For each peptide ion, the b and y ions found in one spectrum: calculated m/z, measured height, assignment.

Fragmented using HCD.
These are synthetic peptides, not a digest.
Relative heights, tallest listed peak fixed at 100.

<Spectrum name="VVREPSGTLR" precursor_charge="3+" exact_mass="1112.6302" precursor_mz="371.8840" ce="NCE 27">
<ions>
  <p mz="175.119" intensity="6" ann="y1"/>
  <p mz="195.129" intensity="1" ann="y3 2+"/>
  <p mz="199.144" intensity="3" ann="b2"/>
  <p mz="242.648" intensity="4" ann="b4 2+"/>
  <p mz="288.203" intensity="6" ann="y2"/>
  <p mz="291.174" intensity="3" ann="b5 2+"/>
  <p mz="315.682" intensity="2" ann="y6 2+"/>
  <p mz="334.690" intensity="2" ann="b6 2+"/>
  <p mz="355.245" intensity="2" ann="b3"/>
  <p mz="389.251" intensity="5" ann="y3"/>
  <p mz="446.272" intensity="26" ann="y4"/>
  <p mz="458.254" intensity="56" ann="y8 2+"/>
  <p mz="484.288" intensity="15" ann="b4"/>
  <p mz="507.788" intensity="100" ann="y9 2+"/>
  <p mz="533.304" intensity="14" ann="y5"/>
  <p mz="581.341" intensity="1" ann="b5"/>
  <p mz="630.357" intensity="6" ann="y6"/>
  <p mz="668.373" intensity="1" ann="b6"/>
  <p mz="725.394" intensity="2" ann="b7"/>
  <p mz="759.400" intensity="3" ann="y7"/>
</ions>
</Spectrum>

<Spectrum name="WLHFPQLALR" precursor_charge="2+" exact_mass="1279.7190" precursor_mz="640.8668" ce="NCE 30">
<ions>
  <p mz="175.119" intensity="6" ann="y1"/>
  <p mz="288.203" intensity="1" ann="y2"/>
  <p mz="300.171" intensity="2" ann="b2"/>
  <p mz="359.240" intensity="2" ann="y3"/>
  <p mz="422.756" intensity="3" ann="y7 2+"/>
  <p mz="437.230" intensity="41" ann="b3"/>
  <p mz="491.285" intensity="68" ann="y8 2+"/>
  <p mz="547.827" intensity="7" ann="y9 2+"/>
  <p mz="584.298" intensity="10" ann="b4"/>
  <p mz="600.383" intensity="1" ann="y5"/>
  <p mz="697.436" intensity="100" ann="y6"/>
  <p mz="844.504" intensity="49" ann="y7"/>
  <p mz="981.563" intensity="26" ann="y8"/>
  <p mz="993.531" intensity="1" ann="b8"/>
  <p mz="1094.647" intensity="1" ann="y9"/>
</ions>
</Spectrum>

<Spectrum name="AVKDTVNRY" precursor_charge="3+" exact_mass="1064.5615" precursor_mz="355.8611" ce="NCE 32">
<ions>
  <p mz="171.113" intensity="6" ann="b2"/>
  <p mz="182.081" intensity="2" ann="y1"/>
  <p mz="258.145" intensity="1" ann="b5 2+"/>
  <p mz="299.208" intensity="1" ann="b3"/>
  <p mz="338.182" intensity="8" ann="y2"/>
  <p mz="414.235" intensity="6" ann="b4"/>
  <p mz="448.235" intensity="7" ann="y7 2+"/>
  <p mz="452.225" intensity="100" ann="y3"/>
  <p mz="515.282" intensity="15" ann="b5"/>
  <p mz="551.294" intensity="12" ann="y4"/>
  <p mz="652.341" intensity="18" ann="y5"/>
  <p mz="767.368" intensity="35" ann="y6"/>
  <p mz="895.463" intensity="1" ann="y7"/>
</ions>
</Spectrum>

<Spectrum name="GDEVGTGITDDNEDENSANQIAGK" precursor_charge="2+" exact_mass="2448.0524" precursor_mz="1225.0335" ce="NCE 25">
<ions>
  <p mz="147.113" intensity="9" ann="y1"/>
  <p mz="173.056" intensity="7" ann="b2"/>
  <p mz="204.134" intensity="55" ann="y2"/>
  <p mz="275.171" intensity="100" ann="y3"/>
  <p mz="302.098" intensity="32" ann="b3"/>
  <p mz="388.255" intensity="38" ann="y4"/>
  <p mz="401.167" intensity="14" ann="b4"/>
  <p mz="458.188" intensity="6" ann="b5"/>
  <p mz="516.314" intensity="17" ann="y5"/>
  <p mz="559.236" intensity="17" ann="b6"/>
  <p mz="616.257" intensity="19" ann="b7"/>
  <p mz="630.357" intensity="34" ann="y6"/>
  <p mz="701.394" intensity="22" ann="y7"/>
  <p mz="729.341" intensity="32" ann="b8"/>
  <p mz="788.426" intensity="27" ann="y8"/>
  <p mz="830.389" intensity="12" ann="b9"/>
  <p mz="860.866" intensity="3" ann="y16 2+"/>
  <p mz="902.469" intensity="26" ann="y9"/>
  <p mz="945.416" intensity="7" ann="b10"/>
  <p mz="945.919" intensity="9" ann="y18 2+"/>
  <p mz="996.443" intensity="16" ann="y19 2+"/>
  <p mz="1024.954" intensity="48" ann="y20 2+"/>
  <p mz="1031.512" intensity="18" ann="y10"/>
  <p mz="1060.443" intensity="5" ann="b11"/>
  <p mz="1074.488" intensity="15" ann="y21 2+"/>
  <p mz="1139.009" intensity="5" ann="y22 2+"/>
  <p mz="1146.539" intensity="23" ann="y11"/>
  <p mz="1174.486" intensity="5" ann="b12"/>
  <p mz="1275.581" intensity="13" ann="y12"/>
  <p mz="1303.528" intensity="6" ann="b13"/>
  <p mz="1389.624" intensity="18" ann="y13"/>
  <p mz="1418.555" intensity="4" ann="b14"/>
  <p mz="1504.651" intensity="14" ann="y14"/>
  <p mz="1547.598" intensity="2" ann="b15"/>
  <p mz="1619.678" intensity="21" ann="y15"/>
  <p mz="1661.641" intensity="4" ann="b16"/>
  <p mz="1720.726" intensity="48" ann="y16"/>
  <p mz="1833.810" intensity="4" ann="y17"/>
  <p mz="1890.831" intensity="9" ann="y18"/>
</ions>
</Spectrum>

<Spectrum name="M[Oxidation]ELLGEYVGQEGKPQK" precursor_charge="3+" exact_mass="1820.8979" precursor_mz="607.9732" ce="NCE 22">
<ions>
  <p mz="147.113" intensity="2" ann="y1"/>
  <p mz="277.085" intensity="29" ann="b2"/>
  <p mz="279.174" intensity="1" ann="y5 2+"/>
  <p mz="343.695" intensity="1" ann="y6 2+"/>
  <p mz="372.224" intensity="7" ann="y3"/>
  <p mz="390.169" intensity="38" ann="b3"/>
  <p mz="407.725" intensity="2" ann="y7 2+"/>
  <p mz="436.235" intensity="11" ann="y8 2+"/>
  <p mz="485.769" intensity="6" ann="y9 2+"/>
  <p mz="500.319" intensity="1" ann="y4"/>
  <p mz="503.253" intensity="12" ann="b4"/>
  <p mz="557.341" intensity="5" ann="y5"/>
  <p mz="560.275" intensity="1" ann="b5"/>
  <p mz="567.301" intensity="12" ann="y10 2+"/>
  <p mz="631.822" intensity="7" ann="y11 2+"/>
  <p mz="660.333" intensity="100" ann="y12 2+"/>
  <p mz="686.383" intensity="5" ann="y6"/>
  <p mz="689.317" intensity="5" ann="b6"/>
  <p mz="716.875" intensity="95" ann="y13 2+"/>
  <p mz="725.848" intensity="1" ann="b13 2+"/>
  <p mz="773.417" intensity="75" ann="y14 2+"/>
  <p mz="814.442" intensity="2" ann="y7"/>
  <p mz="837.938" intensity="12" ann="y15 2+"/>
  <p mz="852.381" intensity="8" ann="b7"/>
  <p mz="871.463" intensity="10" ann="y8"/>
  <p mz="951.449" intensity="2" ann="b8"/>
  <p mz="970.532" intensity="1" ann="y9"/>
  <p mz="1008.471" intensity="1" ann="b9"/>
  <p mz="1133.595" intensity="1" ann="y10"/>
</ions>
</Spectrum>

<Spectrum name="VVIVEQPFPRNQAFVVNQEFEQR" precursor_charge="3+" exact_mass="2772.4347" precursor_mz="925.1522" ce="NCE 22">
<ions>
  <p mz="175.119" intensity="5" ann="y1"/>
  <p mz="199.144" intensity="73" ann="b2"/>
  <p mz="303.178" intensity="10" ann="y2"/>
  <p mz="312.228" intensity="86" ann="b3"/>
  <p mz="411.297" intensity="43" ann="b4"/>
  <p mz="418.698" intensity="1" ann="y6 2+"/>
  <p mz="432.220" intensity="10" ann="y3"/>
  <p mz="475.720" intensity="5" ann="y7 2+"/>
  <p mz="525.254" intensity="7" ann="y8 2+"/>
  <p mz="540.339" intensity="33" ann="b5"/>
  <p mz="574.788" intensity="4" ann="y9 2+"/>
  <p mz="579.289" intensity="13" ann="y4"/>
  <p mz="648.323" intensity="4" ann="y10 2+"/>
  <p mz="668.398" intensity="49" ann="b6"/>
  <p mz="704.391" intensity="6" ann="b12 2+"/>
  <p mz="708.331" intensity="14" ann="y5"/>
  <p mz="739.909" intensity="17" ann="b13 2+"/>
  <p mz="765.451" intensity="3" ann="b7"/>
  <p mz="813.444" intensity="23" ann="b14 2+"/>
  <p mz="836.390" intensity="13" ann="y6"/>
  <p mz="862.978" intensity="13" ann="b15 2+"/>
  <p mz="882.942" intensity="2" ann="y14 2+"/>
  <p mz="912.512" intensity="15" ann="b16 2+"/>
  <p mz="912.519" intensity="15" ann="b8"/>
  <p mz="931.469" intensity="22" ann="y15 2+"/>
  <p mz="950.433" intensity="36" ann="y7"/>
  <p mz="969.533" intensity="1" ann="b17 2+"/>
  <p mz="1005.003" intensity="2" ann="y16 2+"/>
  <p mz="1049.501" intensity="30" ann="y8"/>
  <p mz="1053.529" intensity="100" ann="y17 2+"/>
  <p mz="1117.559" intensity="19" ann="y18 2+"/>
  <p mz="1148.569" intensity="12" ann="y9"/>
  <p mz="1182.080" intensity="30" ann="y19 2+"/>
  <p mz="1231.614" intensity="20" ann="y20 2+"/>
  <p mz="1288.156" intensity="13" ann="y21 2+"/>
  <p mz="1295.638" intensity="8" ann="y10"/>
  <p mz="1366.675" intensity="3" ann="y11"/>
  <p mz="1478.811" intensity="2" ann="b13"/>
  <p mz="1625.880" intensity="2" ann="b14"/>
</ions>
</Spectrum>

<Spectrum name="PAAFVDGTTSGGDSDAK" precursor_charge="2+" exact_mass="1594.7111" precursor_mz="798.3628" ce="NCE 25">
<ions>
  <p mz="147.113" intensity="10" ann="y1"/>
  <p mz="169.097" intensity="47" ann="b2"/>
  <p mz="218.150" intensity="20" ann="y2"/>
  <p mz="240.134" intensity="67" ann="b3"/>
  <p mz="387.203" intensity="65" ann="b4"/>
  <p mz="420.209" intensity="11" ann="y4"/>
  <p mz="486.271" intensity="36" ann="b5"/>
  <p mz="592.257" intensity="6" ann="y6"/>
  <p mz="601.298" intensity="100" ann="b6"/>
  <p mz="649.279" intensity="20" ann="y7"/>
  <p mz="658.320" intensity="5" ann="b7"/>
  <p mz="714.318" intensity="8" ann="y15 2+"/>
  <p mz="736.311" intensity="25" ann="y8"/>
  <p mz="837.358" intensity="24" ann="y9"/>
  <p mz="938.406" intensity="10" ann="y10"/>
  <p mz="995.428" intensity="43" ann="y11"/>
  <p mz="1110.455" intensity="72" ann="y12"/>
  <p mz="1176.517" intensity="5" ann="b13"/>
  <p mz="1209.523" intensity="43" ann="y13"/>
  <p mz="1356.591" intensity="25" ann="y14"/>
  <p mz="1427.629" intensity="15" ann="y15"/>
  <p mz="1498.666" intensity="5" ann="y16"/>
</ions>
</Spectrum>

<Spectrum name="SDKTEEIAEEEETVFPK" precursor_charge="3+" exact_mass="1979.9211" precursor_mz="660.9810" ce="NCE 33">
<ions>
  <p mz="147.113" intensity="15" ann="y1"/>
  <p mz="203.066" intensity="2" ann="b2"/>
  <p mz="244.166" intensity="100" ann="y2"/>
  <p mz="331.161" intensity="7" ann="b3"/>
  <p mz="345.651" intensity="3" ann="b6 2+"/>
  <p mz="391.234" intensity="69" ann="y3"/>
  <p mz="402.193" intensity="4" ann="b7 2+"/>
  <p mz="432.209" intensity="7" ann="b4"/>
  <p mz="437.711" intensity="3" ann="b8 2+"/>
  <p mz="490.302" intensity="11" ann="y4"/>
  <p mz="561.251" intensity="8" ann="b5"/>
  <p mz="591.350" intensity="24" ann="y5"/>
  <p mz="690.294" intensity="71" ann="b6"/>
  <p mz="720.393" intensity="31" ann="y6"/>
  <p mz="803.378" intensity="47" ann="b7"/>
  <p mz="849.435" intensity="32" ann="y7"/>
  <p mz="874.415" intensity="27" ann="b8"/>
  <p mz="978.478" intensity="37" ann="y8"/>
  <p mz="1003.458" intensity="11" ann="b9"/>
  <p mz="1107.520" intensity="18" ann="y9"/>
  <p mz="1178.558" intensity="10" ann="y10"/>
</ions>
</Spectrum>

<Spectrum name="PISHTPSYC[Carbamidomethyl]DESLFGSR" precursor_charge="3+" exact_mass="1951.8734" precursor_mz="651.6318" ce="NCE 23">
<ions>
  <p mz="175.119" intensity="2" ann="y1"/>
  <p mz="211.144" intensity="8" ann="b2"/>
  <p mz="262.151" intensity="2" ann="y2"/>
  <p mz="290.166" intensity="1" ann="y5 2+"/>
  <p mz="298.176" intensity="1" ann="b3"/>
  <p mz="319.172" intensity="48" ann="y3"/>
  <p mz="333.682" intensity="2" ann="y6 2+"/>
  <p mz="360.687" intensity="10" ann="b7 2+"/>
  <p mz="435.235" intensity="5" ann="b4"/>
  <p mz="442.219" intensity="13" ann="b8 2+"/>
  <p mz="455.717" intensity="2" ann="y8 2+"/>
  <p mz="466.241" intensity="100" ann="y4"/>
  <p mz="522.234" intensity="30" ann="b9 2+"/>
  <p mz="535.732" intensity="29" ann="y9 2+"/>
  <p mz="536.283" intensity="20" ann="b5"/>
  <p mz="579.325" intensity="42" ann="y5"/>
  <p mz="579.748" intensity="64" ann="b10 2+"/>
  <p mz="617.264" intensity="11" ann="y10 2+"/>
  <p mz="644.269" intensity="75" ann="b11 2+"/>
  <p mz="666.357" intensity="85" ann="y6"/>
  <p mz="687.785" intensity="55" ann="b12 2+"/>
  <p mz="709.306" intensity="45" ann="y12 2+"/>
  <p mz="720.367" intensity="12" ann="b7"/>
  <p mz="744.327" intensity="24" ann="b13 2+"/>
  <p mz="759.830" intensity="10" ann="y13 2+"/>
  <p mz="795.400" intensity="36" ann="y7"/>
  <p mz="817.861" intensity="13" ann="b14 2+"/>
  <p mz="846.372" intensity="2" ann="b15 2+"/>
  <p mz="871.876" intensity="32" ann="y15 2+"/>
  <p mz="883.431" intensity="28" ann="b8"/>
  <p mz="910.427" intensity="65" ann="y8"/>
  <p mz="928.418" intensity="12" ann="y16 2+"/>
  <p mz="1043.462" intensity="8" ann="b9"/>
  <p mz="1070.457" intensity="32" ann="y9"/>
  <p mz="1158.488" intensity="8" ann="b10"/>
  <p mz="1233.521" intensity="5" ann="y10"/>
  <p mz="1287.531" intensity="6" ann="b11"/>
  <p mz="1320.552" intensity="2" ann="y11"/>
  <p mz="1374.563" intensity="6" ann="b12"/>
  <p mz="1417.605" intensity="2" ann="y12"/>
</ions>
</Spectrum>

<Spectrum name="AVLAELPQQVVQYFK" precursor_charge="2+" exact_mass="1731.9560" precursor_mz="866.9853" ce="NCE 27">
<ions>
  <p mz="147.113" intensity="2" ann="y1"/>
  <p mz="171.113" intensity="7" ann="b2"/>
  <p mz="284.197" intensity="16" ann="b3"/>
  <p mz="294.181" intensity="4" ann="y2"/>
  <p mz="355.234" intensity="9" ann="b4"/>
  <p mz="457.245" intensity="5" ann="y3"/>
  <p mz="484.277" intensity="25" ann="b5"/>
  <p mz="568.809" intensity="14" ann="y9 2+"/>
  <p mz="585.303" intensity="7" ann="y4"/>
  <p mz="597.361" intensity="14" ann="b6"/>
  <p mz="625.351" intensity="6" ann="y10 2+"/>
  <p mz="684.372" intensity="6" ann="y5"/>
  <p mz="689.872" intensity="1" ann="y11 2+"/>
  <p mz="694.413" intensity="1" ann="b7"/>
  <p mz="725.390" intensity="1" ann="y12 2+"/>
  <p mz="781.932" intensity="2" ann="y13 2+"/>
  <p mz="783.440" intensity="3" ann="y6"/>
  <p mz="822.472" intensity="1" ann="b8"/>
  <p mz="911.499" intensity="3" ann="y7"/>
  <p mz="950.531" intensity="1" ann="b9"/>
  <p mz="1039.557" intensity="2" ann="y8"/>
  <p mz="1049.599" intensity="2" ann="b10"/>
  <p mz="1136.610" intensity="100" ann="y9"/>
  <p mz="1148.667" intensity="1" ann="b11"/>
  <p mz="1249.694" intensity="17" ann="y10"/>
  <p mz="1276.726" intensity="1" ann="b12"/>
  <p mz="1378.737" intensity="13" ann="y11"/>
  <p mz="1439.789" intensity="1" ann="b13"/>
  <p mz="1449.774" intensity="8" ann="y12"/>
  <p mz="1562.858" intensity="2" ann="y13"/>
  <p mz="1586.858" intensity="1" ann="b14"/>
</ions>
</Spectrum>

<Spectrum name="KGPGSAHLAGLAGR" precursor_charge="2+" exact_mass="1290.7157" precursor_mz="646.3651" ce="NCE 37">
<ions>
  <p mz="175.119" intensity="31" ann="y1"/>
  <p mz="186.124" intensity="7" ann="b2"/>
  <p mz="232.140" intensity="7" ann="y2"/>
  <p mz="303.178" intensity="15" ann="y3"/>
  <p mz="397.735" intensity="24" ann="y8 2+"/>
  <p mz="416.262" intensity="5" ann="y4"/>
  <p mz="433.254" intensity="5" ann="y9 2+"/>
  <p mz="438.738" intensity="7" ann="b10 2+"/>
  <p mz="473.283" intensity="36" ann="y5"/>
  <p mz="498.267" intensity="6" ann="b6"/>
  <p mz="505.281" intensity="14" ann="y11 2+"/>
  <p mz="544.320" intensity="100" ann="y6"/>
  <p mz="553.807" intensity="96" ann="y12 2+"/>
  <p mz="582.318" intensity="77" ann="y13 2+"/>
  <p mz="635.326" intensity="12" ann="b7"/>
  <p mz="657.404" intensity="91" ann="y7"/>
  <p mz="748.410" intensity="7" ann="b8"/>
  <p mz="794.463" intensity="81" ann="y8"/>
  <p mz="865.500" intensity="36" ann="y9"/>
  <p mz="952.532" intensity="25" ann="y10"/>
  <p mz="989.553" intensity="5" ann="b11"/>
  <p mz="1009.554" intensity="40" ann="y11"/>
  <p mz="1106.607" intensity="21" ann="y12"/>
  <p mz="1163.628" intensity="57" ann="y13"/>
</ions>
</Spectrum>

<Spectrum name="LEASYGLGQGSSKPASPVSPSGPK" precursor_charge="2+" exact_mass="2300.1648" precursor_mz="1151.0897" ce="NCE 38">
<ions>
  <p mz="147.113" intensity="7" ann="y1"/>
  <p mz="243.134" intensity="35" ann="b2"/>
  <p mz="244.166" intensity="25" ann="y2"/>
  <p mz="301.187" intensity="32" ann="y3"/>
  <p mz="314.171" intensity="13" ann="b3"/>
  <p mz="388.219" intensity="17" ann="y4"/>
  <p mz="401.203" intensity="7" ann="b4"/>
  <p mz="485.272" intensity="100" ann="y5"/>
  <p mz="572.304" intensity="54" ann="y6"/>
  <p mz="621.288" intensity="5" ann="b6"/>
  <p mz="671.372" intensity="5" ann="y7"/>
  <p mz="768.425" intensity="58" ann="y8"/>
  <p mz="784.407" intensity="5" ann="y17 2+"/>
  <p mz="855.457" intensity="25" ann="y9"/>
  <p mz="869.460" intensity="3" ann="y19 2+"/>
  <p mz="919.452" intensity="2" ann="b9"/>
  <p mz="926.494" intensity="5" ann="y10"/>
  <p mz="1023.547" intensity="81" ann="y11"/>
  <p mz="1151.642" intensity="10" ann="y12"/>
  <p mz="1238.674" intensity="6" ann="y13"/>
  <p mz="1325.706" intensity="6" ann="y14"/>
  <p mz="1382.727" intensity="14" ann="y15"/>
  <p mz="1567.807" intensity="9" ann="y17"/>
</ions>
</Spectrum>

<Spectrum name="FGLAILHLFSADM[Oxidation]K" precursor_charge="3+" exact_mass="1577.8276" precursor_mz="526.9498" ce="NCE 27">
<ions>
  <p mz="147.113" intensity="3" ann="y1"/>
  <p mz="205.097" intensity="33" ann="b2"/>
  <p mz="294.148" intensity="24" ann="y2"/>
  <p mz="318.181" intensity="14" ann="b3"/>
  <p mz="376.726" intensity="5" ann="b7 2+"/>
  <p mz="389.218" intensity="13" ann="b4"/>
  <p mz="482.731" intensity="17" ann="y8 2+"/>
  <p mz="502.302" intensity="6" ann="b5"/>
  <p mz="539.273" intensity="16" ann="y9 2+"/>
  <p mz="567.244" intensity="6" ann="y5"/>
  <p mz="595.816" intensity="22" ann="y10 2+"/>
  <p mz="631.334" intensity="75" ann="y11 2+"/>
  <p mz="687.876" intensity="53" ann="y12 2+"/>
  <p mz="714.313" intensity="16" ann="y6"/>
  <p mz="716.387" intensity="100" ann="y13 2+"/>
  <p mz="752.445" intensity="3" ann="b7"/>
  <p mz="827.397" intensity="12" ann="y7"/>
  <p mz="865.529" intensity="3" ann="b8"/>
  <p mz="964.456" intensity="9" ann="y8"/>
  <p mz="1077.540" intensity="6" ann="y9"/>
</ions>
</Spectrum>